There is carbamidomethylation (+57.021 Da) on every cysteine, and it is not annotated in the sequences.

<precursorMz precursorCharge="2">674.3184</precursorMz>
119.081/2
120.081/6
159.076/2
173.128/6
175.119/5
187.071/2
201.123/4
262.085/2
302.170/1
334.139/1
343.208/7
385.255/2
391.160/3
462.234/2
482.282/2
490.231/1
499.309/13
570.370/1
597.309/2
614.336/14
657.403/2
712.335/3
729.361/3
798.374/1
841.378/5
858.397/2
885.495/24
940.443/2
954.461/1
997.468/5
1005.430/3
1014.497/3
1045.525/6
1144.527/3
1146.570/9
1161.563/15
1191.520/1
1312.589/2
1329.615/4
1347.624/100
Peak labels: 120.081: imm. F | 159.076: a2 | 175.119: y1 | 187.071: b2 | 334.139: b3 | 343.208: y3 | 391.160: b4 | 462.234: a5 | 482.282: y4-NH3 | 490.231: b5 | 499.309: y4 | 597.309: y5-NH3 | 614.336: y5 | 712.335: y6-NH3 | 729.361: y6 | 841.378: y7-NH3 | 858.397: y7 | 940.443: y8-NH3 | 997.468: y9-NH3 | 1005.430: b9 | 1014.497: y9 | 1144.527: y10-NH3 | 1161.563: y10 | 1347.624: parent
Likeliest peptide: GEFGVEDDRPAR
P(correct): 0.99
Other contenders: none in contention
Error: +0.6 ppm
Share of listed intensity explained: 75%
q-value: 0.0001
Observed mass: 1346.622 Da
Stretches of unproven order: G1-E2, P10-A11
Another precursor seems to contribute: TVTCPMSGKPLR [z=2] - 201.123: b2 | 302.170: b3 | 385.255: y3 | 570.370: y5 | 657.403: y6 | 885.495: y8 | 1045.525: y9 | 1146.570: y10

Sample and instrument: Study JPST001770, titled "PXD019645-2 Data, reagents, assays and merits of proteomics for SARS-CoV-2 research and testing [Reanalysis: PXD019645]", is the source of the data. Proteins were digested with trypsin. The instrument was Orbitrap Fusion Lumos.